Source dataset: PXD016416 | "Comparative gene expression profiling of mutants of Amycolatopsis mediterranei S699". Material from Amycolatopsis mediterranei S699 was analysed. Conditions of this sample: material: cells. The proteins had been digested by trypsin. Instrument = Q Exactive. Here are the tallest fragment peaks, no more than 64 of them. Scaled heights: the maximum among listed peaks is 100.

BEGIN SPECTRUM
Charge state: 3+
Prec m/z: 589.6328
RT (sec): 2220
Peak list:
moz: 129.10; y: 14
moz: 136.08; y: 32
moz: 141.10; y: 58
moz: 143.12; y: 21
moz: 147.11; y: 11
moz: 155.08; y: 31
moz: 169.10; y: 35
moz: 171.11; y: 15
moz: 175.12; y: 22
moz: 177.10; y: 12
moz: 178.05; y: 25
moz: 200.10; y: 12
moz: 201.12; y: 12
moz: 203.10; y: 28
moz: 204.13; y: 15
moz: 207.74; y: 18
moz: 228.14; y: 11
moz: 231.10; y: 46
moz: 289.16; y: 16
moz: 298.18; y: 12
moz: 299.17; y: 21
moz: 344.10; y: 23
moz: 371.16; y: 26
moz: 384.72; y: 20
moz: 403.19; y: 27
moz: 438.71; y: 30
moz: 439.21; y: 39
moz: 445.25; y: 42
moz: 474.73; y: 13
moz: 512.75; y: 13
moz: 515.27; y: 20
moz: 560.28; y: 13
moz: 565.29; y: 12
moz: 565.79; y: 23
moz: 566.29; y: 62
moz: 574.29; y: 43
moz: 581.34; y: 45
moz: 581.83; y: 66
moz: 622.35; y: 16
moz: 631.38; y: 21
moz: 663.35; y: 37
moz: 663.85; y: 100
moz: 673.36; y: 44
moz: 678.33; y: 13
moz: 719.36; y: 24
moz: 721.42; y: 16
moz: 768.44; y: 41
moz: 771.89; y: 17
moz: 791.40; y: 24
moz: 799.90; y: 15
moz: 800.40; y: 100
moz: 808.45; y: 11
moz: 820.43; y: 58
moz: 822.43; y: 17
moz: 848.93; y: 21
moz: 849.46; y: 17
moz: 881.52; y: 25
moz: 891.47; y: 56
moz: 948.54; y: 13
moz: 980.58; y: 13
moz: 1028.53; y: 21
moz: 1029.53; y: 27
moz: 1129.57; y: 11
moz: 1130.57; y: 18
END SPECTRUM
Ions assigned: 175.12 = y1+ +R; 289.16 = y3+ +GG; 445.25 = y5+ +GV; 574.29 = y6+ +E; 673.36 = y7+ +V; 820.43 = y8+ +F; 891.47 = y9+ +A; 1028.53 = y10+ +H; 1129.57 = y11+ +T; 565.29 = y11++; 663.35 = y13++ +PV; 799.90 = y16++ +GSE; 169.10 = b2+ +AP; 438.71 = b9++; 719.36 = y14-NH3++; 141.10 = a2+; 298.18 = int. PVT; 371.16 = int. PGSE; 1029.53 = y10+ isotope
Candidate: APGSEPVTHAFVEGVGGR, probability 99%
Modified residues: none
Chemical formula: C77H119N23O25
Error: +1.0 ppm
Explained intensity: 33%
Bond coverage: 11 of 17
Source protein: Peptide hydrolase (RAM_45445, A0A9R0P799)
Organism: Amycolatopsis mediterranei
Order not shown by the fragments: A1-P2, G3-E5, P6-V7, G14-V15